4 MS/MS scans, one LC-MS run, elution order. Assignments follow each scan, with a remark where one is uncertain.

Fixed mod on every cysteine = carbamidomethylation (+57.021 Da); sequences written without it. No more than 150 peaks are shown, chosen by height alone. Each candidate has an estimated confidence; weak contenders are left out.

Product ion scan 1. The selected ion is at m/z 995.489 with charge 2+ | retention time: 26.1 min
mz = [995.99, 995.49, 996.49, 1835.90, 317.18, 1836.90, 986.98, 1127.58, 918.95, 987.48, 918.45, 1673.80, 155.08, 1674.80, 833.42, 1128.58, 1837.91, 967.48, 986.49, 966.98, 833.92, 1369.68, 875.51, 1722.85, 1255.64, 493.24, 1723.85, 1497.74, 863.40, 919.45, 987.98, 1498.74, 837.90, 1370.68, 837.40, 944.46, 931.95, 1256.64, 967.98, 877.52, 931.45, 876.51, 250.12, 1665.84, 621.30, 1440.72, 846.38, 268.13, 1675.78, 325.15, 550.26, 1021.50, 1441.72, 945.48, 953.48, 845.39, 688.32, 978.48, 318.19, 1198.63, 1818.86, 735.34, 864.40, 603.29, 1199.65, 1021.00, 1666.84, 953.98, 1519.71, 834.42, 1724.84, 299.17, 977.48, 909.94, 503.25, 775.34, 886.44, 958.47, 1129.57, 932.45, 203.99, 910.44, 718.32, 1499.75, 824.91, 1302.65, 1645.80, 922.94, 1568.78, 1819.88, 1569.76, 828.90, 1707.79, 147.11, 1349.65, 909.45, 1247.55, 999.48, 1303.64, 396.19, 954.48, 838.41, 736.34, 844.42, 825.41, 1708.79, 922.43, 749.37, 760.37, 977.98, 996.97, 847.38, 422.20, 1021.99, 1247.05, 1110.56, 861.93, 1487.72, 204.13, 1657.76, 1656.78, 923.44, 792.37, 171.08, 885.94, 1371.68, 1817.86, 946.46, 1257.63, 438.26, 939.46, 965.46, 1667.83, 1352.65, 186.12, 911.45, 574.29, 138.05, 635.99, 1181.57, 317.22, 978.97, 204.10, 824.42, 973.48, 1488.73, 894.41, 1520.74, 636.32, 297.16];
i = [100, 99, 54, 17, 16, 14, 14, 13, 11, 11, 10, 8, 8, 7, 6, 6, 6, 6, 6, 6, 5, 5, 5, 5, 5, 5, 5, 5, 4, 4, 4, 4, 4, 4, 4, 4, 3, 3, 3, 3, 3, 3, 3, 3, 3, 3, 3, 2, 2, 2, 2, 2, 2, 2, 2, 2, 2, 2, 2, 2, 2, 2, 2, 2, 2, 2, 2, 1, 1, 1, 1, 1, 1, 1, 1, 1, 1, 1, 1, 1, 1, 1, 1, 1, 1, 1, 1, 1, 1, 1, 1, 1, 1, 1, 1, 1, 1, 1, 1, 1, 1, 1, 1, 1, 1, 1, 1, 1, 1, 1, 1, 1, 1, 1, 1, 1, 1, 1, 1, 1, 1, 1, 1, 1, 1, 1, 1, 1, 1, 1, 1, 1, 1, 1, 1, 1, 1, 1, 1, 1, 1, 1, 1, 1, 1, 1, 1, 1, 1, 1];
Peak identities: y1 +K 147.11; y2 +G 204.13; y3 +P[Oxidation] 317.18; y5 +GE 503.25; y6 +A 574.29; y8 +GG 688.32; y9 +R 844.42; y12 +P[Oxidation]GL 1127.58; y14 +GA 1255.64; y15 +N 1369.68; y16 +A 1440.72; y17 +G 1497.74; y17++ 749.37; y18 +A 1568.78; y19 +P 1665.84; y19++ 833.42; y20 +G 1722.85; y20++ 861.93; y21 +P[Oxidation] 1835.90; y21++ 918.45; y22++ +P 966.98; b2 +GP 155.08; b3 +P[Oxidation] 268.13; b4 +G 325.15; b5 +P 422.20; b6 +A 493.24; b7 +G 550.26; b8 +A 621.30; b9 +N 735.34; b10 +G 792.37; b11 +A 863.40; b15 1302.65; b18 +GGA 1487.72; b20 +GE 1673.80; b20++ 837.40; b22++ +P[Oxidation]G 922.43; y2-H2O 186.12; y3-H2O 299.17; y12-NH3 1110.56; y15-NH3 1352.65; y19-H2O++ 824.42; y19-NH3++ 824.91; y21-NH3 1818.86; y21-H2O++ 909.45; y21-NH3++ 909.94; y22-NH3++ 958.47; b3-H2O 250.12; b8-H2O 603.29; b9-NH3 718.32; b10-NH3 775.34; b11-H2O 845.39; b11-NH3 846.38; b20-NH3 1656.78; b20-NH3++ 828.90; a4 297.16; a20 1645.80; parent-H2O++ 986.49; parent-NH3++ 986.98; parent++ 995.49; int. P[Oxidation]G 171.08; int. P[Oxidation]GPAG 396.19; y3 M+1 318.19; b9 M+1 736.34; y19-NH3++ M+1 825.41; y19++ M+1 833.92; y19++ M+2 834.42; b20++ M+1 837.90; b20++ M+2 838.41; b11-NH3 M+1 847.38; b11 M+1 864.40; y21-NH3++ M+1 910.44; y21++ M+1 918.95; y21++ M+2 919.45; b22++ M+1 922.94; b22++ M+2 923.44; y22++ M+1 967.48; y22++ M+2 967.98; parent-NH3++ M+1 987.48; parent-NH3++ M+2 987.98; parent++ M+1 995.99; parent++ M+2 996.49; y12 M+1 1128.58; y14 M+1 1256.64; b15 M+1 1303.64; y15 M+1 1370.68; y15 M+2 1371.68; y16 M+1 1441.72; b18 M+1 1488.73; y17 M+1 1498.74; y17 M+2 1499.75; y19 M+1 1666.84; y19 M+2 1667.83; b20 M+1 1674.80; y20 M+1 1723.85; y20 M+2 1724.84; y21 M+1 1836.90; y21 M+2 1837.91
Potential peptides: {"GPP[Oxidation]GPAGANGAP[Oxidation]GLRGGAGEP[Oxidation]GK": "75%"}
Measured neutral mass: 1988.963 Da

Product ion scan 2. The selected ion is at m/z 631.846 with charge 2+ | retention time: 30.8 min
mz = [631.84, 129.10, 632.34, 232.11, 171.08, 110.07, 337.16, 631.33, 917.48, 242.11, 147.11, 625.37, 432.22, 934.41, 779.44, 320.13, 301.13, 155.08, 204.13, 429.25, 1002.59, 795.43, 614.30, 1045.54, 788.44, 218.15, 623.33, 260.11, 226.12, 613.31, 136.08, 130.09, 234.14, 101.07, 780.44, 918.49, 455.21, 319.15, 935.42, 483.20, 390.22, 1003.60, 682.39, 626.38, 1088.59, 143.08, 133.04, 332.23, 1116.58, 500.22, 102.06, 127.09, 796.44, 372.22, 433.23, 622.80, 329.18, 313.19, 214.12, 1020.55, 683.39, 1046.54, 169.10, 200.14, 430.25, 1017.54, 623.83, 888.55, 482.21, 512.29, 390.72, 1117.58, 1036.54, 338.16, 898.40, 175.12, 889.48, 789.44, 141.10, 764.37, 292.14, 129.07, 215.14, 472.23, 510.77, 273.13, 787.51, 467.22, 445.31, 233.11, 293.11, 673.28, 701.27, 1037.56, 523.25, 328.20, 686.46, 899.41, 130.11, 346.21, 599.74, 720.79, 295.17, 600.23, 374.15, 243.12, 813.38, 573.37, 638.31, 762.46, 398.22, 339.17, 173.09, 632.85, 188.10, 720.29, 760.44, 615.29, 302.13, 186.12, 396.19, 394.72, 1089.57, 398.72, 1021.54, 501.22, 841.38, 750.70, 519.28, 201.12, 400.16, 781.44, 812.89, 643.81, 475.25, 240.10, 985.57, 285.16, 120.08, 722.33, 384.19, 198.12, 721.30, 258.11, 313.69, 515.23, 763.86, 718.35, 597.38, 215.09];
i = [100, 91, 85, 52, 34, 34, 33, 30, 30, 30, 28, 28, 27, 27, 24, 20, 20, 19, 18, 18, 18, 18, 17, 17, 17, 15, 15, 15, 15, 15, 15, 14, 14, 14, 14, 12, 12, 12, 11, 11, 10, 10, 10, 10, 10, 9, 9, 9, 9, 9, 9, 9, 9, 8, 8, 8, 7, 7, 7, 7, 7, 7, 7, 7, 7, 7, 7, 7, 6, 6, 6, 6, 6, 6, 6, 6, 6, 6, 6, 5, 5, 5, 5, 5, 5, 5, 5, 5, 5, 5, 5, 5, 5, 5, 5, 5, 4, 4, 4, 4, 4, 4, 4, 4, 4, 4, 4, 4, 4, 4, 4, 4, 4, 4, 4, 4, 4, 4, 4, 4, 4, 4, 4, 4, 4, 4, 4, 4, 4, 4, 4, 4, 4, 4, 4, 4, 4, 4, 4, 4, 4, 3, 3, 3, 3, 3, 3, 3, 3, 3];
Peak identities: y1 +K 147.11; y2 +G 204.13; y3 +K 332.23; y4 +I 445.31; y5 +Q 573.37; y6 +L 686.46; y7 +T 787.51; y8 +T 888.55; y9 +N 1002.59; b2 +CV 260.11; b3 +N 374.15; y1-H2O 129.10; y1-NH3 130.09; y2-H2O 186.12; y9-NH3 985.57; a1 133.04; a2 232.11; imm(Q) 101.07; y1-H2O M+1 130.11; a2 M+1 233.11; y9 M+1 1003.60
Potential peptides: {"CVNTTLQIKGK with an M+1 precursor": "90%"}
Bonds covered: 9 of 10 | From protein: Adenylyl cyclase-associated protein 1 (CAP1, Q01518) | Location: 356-366 | Species: Homo sapiens | Measured neutral mass: 1261.677 Da (M+1 peak) | Stretches of unproven order: C1-V2

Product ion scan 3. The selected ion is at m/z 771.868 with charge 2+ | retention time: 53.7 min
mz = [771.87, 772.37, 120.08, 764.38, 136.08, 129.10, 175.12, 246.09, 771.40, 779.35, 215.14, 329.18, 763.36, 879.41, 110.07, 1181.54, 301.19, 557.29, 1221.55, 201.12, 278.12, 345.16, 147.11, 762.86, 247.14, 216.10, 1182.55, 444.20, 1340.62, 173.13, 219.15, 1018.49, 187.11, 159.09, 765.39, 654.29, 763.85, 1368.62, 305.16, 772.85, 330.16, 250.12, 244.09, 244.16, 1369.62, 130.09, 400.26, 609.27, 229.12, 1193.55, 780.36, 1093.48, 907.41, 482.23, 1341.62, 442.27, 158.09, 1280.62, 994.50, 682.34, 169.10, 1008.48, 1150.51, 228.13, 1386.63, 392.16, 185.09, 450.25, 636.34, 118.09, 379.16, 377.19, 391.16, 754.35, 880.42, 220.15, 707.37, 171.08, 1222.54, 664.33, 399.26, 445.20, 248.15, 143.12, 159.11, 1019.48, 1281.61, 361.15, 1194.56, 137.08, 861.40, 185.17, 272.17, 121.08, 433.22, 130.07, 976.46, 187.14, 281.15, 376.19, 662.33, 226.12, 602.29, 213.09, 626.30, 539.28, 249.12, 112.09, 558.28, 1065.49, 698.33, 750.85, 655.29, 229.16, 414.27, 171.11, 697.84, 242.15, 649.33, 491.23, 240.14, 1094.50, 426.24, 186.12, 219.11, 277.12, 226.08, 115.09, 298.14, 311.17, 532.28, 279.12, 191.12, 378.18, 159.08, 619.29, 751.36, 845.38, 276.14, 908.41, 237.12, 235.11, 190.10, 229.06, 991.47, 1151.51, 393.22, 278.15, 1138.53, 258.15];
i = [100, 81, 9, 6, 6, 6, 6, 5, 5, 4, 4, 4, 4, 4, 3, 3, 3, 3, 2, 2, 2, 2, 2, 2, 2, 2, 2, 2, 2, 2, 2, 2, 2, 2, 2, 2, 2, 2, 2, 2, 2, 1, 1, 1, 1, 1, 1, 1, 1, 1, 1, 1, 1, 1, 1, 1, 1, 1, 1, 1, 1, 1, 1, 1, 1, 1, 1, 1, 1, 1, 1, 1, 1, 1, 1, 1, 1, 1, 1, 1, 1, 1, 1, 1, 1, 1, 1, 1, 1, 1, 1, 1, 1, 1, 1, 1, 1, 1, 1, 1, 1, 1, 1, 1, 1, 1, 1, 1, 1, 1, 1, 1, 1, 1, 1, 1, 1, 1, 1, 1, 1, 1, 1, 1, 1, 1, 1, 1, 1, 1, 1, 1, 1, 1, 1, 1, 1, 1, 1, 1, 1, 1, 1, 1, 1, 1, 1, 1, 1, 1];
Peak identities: y1 +R 175.12; y3 +AF 393.22; y4 +G 450.25; y5 +W 636.34; y6 +A 707.37; y7 +G 764.38; y8 +D 879.41; y11++ +VYR 649.33; b2 +MN 246.09; b3 +V 345.16; b5 +YR 664.33; b6 +D 779.35; b8 +GA 907.41; b9 +W 1093.48; b10 +G 1150.51; b11 +A 1221.55; b12 +F 1368.62; y1-NH3 158.09; y2-NH3 305.16; y4-NH3 433.22; y5-NH3 619.29; y8-H2O 861.40; y9-NH3 1018.49; y10-NH3 1181.54; y11-NH3 1280.62; y12-NH3++ 697.84; b2-NH3 229.06; a6 751.36; a9 1065.49; a11 1193.55; a12 1340.62; parent-H2O++ 762.86; parent-NH3++ 763.36; parent++ 771.87; int. AF-CO 191.12; int. AF 219.11; int. DGA 244.09; int. GAF 276.14; imm(R-NH3) 112.09; imm(F) 120.08; imm(Y) 136.08; imm(W) 159.09; imm(F) M+1 121.08; imm(Y) M+1 137.08; y12-NH3++ M+1 698.33; parent-NH3++ M+1 763.85; y7 M+1 765.39; parent++ M+1 772.37; y8 M+1 880.42; b8 M+1 908.41; y10-NH3 M+1 1182.55; a11 M+1 1194.56; y11-NH3 M+1 1281.61; a12 M+1 1341.62; b12 M+1 1369.62
Potential peptides: {"MNVYRDGAWGAFR": "99%"}
Bonds covered: 10 of 12 | From protein: Fatty acid synthase (FASN, P49327) | Location: 1503-1515 | Species: Homo sapiens | Measured neutral mass: 1541.721 Da | Stretches of unproven order: M1-N2, Y4-R5

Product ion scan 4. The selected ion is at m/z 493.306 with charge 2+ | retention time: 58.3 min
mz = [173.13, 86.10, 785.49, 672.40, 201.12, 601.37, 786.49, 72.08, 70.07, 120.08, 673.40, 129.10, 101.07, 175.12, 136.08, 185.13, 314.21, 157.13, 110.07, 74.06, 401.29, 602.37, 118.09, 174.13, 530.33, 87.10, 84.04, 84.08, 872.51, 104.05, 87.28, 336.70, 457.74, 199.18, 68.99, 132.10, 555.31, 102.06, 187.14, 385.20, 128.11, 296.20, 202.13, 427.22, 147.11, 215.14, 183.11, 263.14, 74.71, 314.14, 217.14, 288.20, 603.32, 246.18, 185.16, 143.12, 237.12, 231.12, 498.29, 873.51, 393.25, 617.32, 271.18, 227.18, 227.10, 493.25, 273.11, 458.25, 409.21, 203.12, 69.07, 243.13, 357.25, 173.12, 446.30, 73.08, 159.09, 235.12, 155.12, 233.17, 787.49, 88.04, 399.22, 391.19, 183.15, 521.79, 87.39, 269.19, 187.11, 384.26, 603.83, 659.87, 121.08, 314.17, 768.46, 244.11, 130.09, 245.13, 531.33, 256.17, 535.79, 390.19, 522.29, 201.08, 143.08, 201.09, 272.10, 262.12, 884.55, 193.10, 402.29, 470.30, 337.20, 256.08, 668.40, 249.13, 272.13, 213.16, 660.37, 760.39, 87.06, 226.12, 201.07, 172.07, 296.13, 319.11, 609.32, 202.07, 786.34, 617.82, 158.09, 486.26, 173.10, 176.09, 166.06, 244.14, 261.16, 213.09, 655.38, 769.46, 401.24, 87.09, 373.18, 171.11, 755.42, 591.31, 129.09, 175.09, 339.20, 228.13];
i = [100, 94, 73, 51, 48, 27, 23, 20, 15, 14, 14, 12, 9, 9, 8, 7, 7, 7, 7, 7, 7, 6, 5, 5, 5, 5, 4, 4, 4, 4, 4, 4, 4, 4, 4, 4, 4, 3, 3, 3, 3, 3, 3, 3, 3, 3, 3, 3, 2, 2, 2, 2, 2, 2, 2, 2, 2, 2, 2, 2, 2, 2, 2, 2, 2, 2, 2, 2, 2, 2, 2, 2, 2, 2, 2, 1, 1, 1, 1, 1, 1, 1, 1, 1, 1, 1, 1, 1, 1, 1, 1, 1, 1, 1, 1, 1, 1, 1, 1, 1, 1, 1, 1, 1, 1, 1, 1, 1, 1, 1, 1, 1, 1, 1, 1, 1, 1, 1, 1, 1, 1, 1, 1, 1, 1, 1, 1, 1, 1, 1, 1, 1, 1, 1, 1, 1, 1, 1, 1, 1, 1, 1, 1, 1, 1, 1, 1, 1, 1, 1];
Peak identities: y1 +R 175.12; y2 +L 288.20; y3 +L 401.29; y4 +E 530.33; y5 +A 601.37; y6 +A 672.40; y7 +L 785.49; y7++ 393.25; y8 +V 884.55; b2 +TV 201.12; b3 +L 314.21; y1-NH3 158.09; y2-NH3 271.18; y3-NH3 384.26; y6-NH3 655.38; y7-NH3 768.46; b2-H2O 183.11; b3-H2O 296.20; a1 74.06; a2 173.13; int. AA 143.08; int. LA-CO 157.13; int. LA 185.13; int. VL-CO 185.16; int. LL-CO 199.18; int. AE 201.08; int. VL 213.16; int. EL-CO 215.14; int. LL 227.18; int. EL 243.13; int. LAA 256.17; int. AEL 314.17; int. LAAE 385.20; imm(V) 72.08; imm(E-H2O) 84.04; imm(L/I) 86.10; imm(E) 102.06; imm(V) M+1 73.08; imm(L/I) M+1 87.10; a2 M+1 174.13; b2 M+1 202.13; y3 M+1 402.29; y4 M+1 531.33; y5 M+1 602.37; y6 M+1 673.40; y7-NH3 M+1 769.46; y7 M+1 786.49; y7 M+2 787.49
Potential peptides: {"TVLAAELLR": "99%"}
Bonds covered: 8 of 8 | From protein: T-complex protein 1 subunit beta (CCT2, P78371) | Location: 103-111 | Species: Homo sapiens | Measured neutral mass: 984.597 Da | Stretches of unproven order: none

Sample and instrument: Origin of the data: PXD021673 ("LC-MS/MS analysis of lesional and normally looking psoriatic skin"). Taxonomy: Homo sapiens. Punch biopsies homogenised in liquid nitrogen, SDC lysis with TCEP/chloroacetamide, trypsin digestion, SDB-RPS StageTip cleanup; nano-LC on C18 column (55 min gradient), Q Exactive Plus DDA with HCD, label-free MaxQuant quantification. Recorded for this sample: material: healthy skin; clinical group: healthy volunteer. Proteins were digested with trypsin. Note that fragmentation was by HCD.